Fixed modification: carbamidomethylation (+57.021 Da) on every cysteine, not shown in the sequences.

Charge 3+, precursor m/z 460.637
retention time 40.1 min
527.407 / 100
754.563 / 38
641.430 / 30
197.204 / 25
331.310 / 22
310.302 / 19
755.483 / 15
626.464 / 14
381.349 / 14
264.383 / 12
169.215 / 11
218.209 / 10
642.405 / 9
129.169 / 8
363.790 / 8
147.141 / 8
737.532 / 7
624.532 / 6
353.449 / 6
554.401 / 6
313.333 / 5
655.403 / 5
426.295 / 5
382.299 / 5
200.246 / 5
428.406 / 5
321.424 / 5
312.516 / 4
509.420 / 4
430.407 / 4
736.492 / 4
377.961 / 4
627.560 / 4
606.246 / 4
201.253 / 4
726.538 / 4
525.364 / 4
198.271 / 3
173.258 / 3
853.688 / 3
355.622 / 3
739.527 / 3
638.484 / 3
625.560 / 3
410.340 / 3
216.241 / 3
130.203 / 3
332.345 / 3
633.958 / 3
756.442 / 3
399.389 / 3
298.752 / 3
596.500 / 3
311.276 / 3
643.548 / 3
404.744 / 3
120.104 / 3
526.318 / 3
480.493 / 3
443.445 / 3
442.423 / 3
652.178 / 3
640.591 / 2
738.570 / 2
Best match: LSKVVNIVPVIAK
Confidence: 60%
Precursor neutral mass: 1378.889 Da
Annotation: none made

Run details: Sample details: run type: standard. Dissociation method: HCD. These are synthetic peptides, not a digest.